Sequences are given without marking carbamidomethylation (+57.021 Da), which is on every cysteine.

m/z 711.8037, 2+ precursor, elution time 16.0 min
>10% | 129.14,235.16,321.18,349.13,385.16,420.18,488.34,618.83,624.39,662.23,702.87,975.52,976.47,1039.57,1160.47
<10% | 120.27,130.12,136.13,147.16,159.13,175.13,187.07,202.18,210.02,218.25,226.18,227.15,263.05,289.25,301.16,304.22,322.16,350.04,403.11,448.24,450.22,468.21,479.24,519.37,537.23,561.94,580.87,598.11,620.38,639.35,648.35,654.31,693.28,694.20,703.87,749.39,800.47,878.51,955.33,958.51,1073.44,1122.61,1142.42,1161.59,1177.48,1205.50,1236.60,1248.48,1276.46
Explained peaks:
ion	m/z
y(1) +K	147.16
y(2) +A	218.25
y(4) +SY	468.21
y(9)	1073.44
y(9) 2+	537.23
y(10) +S	1160.47
y(10) 2+	580.87
y(11) 2+ +F	654.31
b(2) +DF	263.05
b(8)	955.33
b(10) +SY	1205.50
b(11) +A	1276.46
y(1)-H2O	129.14
y(4)-H2O	450.22
y(10)-H2O	1142.42
a(2)	235.16
a(10)	1177.48
a(11)	1248.48
precursor-H2O 2+	702.87
immonium Y	136.13
y(10) isotope	1161.59
Ranking: {"DFSSCSRDSYAK": 0.99}
Mods: only the fixed ones
Chemical formula: C58H87N17O23S
Calculated monoisotopic mass: 1421.5881 Da
Explained intensity: 28%
Organism: Sus scrofa
Precursor neutral mass: 1421.593 Da
Residues whose order the peaks leave open: S4-D8, S9-Y10

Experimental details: In terms of species, the sample is from Sus scrofa domesticus. Conditions of this sample: strain: Duroc; material: seminal plasma extracellular vesicles; method: nano-LC C18, Orbitrap Fusion Lumos, positive mode, data-dependent acquisition. The peptides come from proteins digested with trypsin. Fragmentation was done with HCD. Fragment m/z values are accurate only to about 0.5.